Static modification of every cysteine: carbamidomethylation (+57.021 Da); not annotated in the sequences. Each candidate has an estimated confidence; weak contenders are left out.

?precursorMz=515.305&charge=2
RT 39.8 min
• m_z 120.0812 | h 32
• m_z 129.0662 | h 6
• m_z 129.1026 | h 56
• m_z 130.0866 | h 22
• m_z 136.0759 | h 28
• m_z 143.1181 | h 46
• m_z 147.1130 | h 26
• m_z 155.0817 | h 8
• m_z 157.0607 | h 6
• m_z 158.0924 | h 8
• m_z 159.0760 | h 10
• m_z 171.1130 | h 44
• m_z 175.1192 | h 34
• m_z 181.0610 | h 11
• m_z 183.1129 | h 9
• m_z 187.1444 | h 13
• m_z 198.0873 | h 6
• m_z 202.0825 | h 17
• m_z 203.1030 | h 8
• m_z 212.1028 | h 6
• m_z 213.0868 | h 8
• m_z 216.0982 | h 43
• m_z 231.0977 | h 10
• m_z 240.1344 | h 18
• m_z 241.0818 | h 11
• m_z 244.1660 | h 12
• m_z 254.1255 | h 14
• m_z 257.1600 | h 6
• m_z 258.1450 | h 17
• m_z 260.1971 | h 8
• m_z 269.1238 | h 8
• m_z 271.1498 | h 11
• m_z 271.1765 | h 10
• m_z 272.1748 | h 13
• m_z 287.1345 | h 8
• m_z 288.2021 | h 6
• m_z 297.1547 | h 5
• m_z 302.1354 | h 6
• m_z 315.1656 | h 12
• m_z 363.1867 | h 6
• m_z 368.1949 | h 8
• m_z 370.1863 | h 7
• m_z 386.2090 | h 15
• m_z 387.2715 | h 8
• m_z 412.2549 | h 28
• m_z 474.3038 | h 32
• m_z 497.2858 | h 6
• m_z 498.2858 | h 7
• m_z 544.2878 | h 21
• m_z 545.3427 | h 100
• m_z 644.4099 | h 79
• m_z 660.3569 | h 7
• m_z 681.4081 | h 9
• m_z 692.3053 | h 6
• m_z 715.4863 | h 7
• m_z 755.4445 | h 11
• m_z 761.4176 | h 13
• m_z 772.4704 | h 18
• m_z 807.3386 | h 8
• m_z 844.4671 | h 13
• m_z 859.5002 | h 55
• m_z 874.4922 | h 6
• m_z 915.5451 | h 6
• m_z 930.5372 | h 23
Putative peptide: VASQVASVLR [99%]
Mods: none | Bonds covered: 9 of 9 | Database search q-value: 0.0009 | Order not shown by the fragments: none
Explained peaks:
- 545.34: y5+
- 644.41: y6+
- 859.50: y8+
- 143.12: a2+
- 171.11: b2+
- 216.10: internal SQ
- 175.12: y1+
- 474.30: y4+
- 930.54: y9+
- 772.47: y7+
- 240.13: b3-H2O+
- 258.15: b3+
- 315.17: internal SQV
- 755.44: y7-NH3+
- 159.08: internal AS
- 271.18: y2-NH3+
- 387.27: y3+
- 158.09: y1-NH3+
- 287.13: internal ASQ
- 269.12: internal ASQ-H2O
- 368.19: b4-H2O+
- 288.20: y2+
- 198.09: internal SQ-H2O
- 297.15: internal SQV-H2O

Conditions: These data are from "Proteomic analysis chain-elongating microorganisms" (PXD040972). Conditions of this sample: organism: Clostridium kluyveri-dominated enrichment culture; material: cell pellet; medium: mineral medium. Digestion protease: trypsin. Measured on Q Exactive (HCD).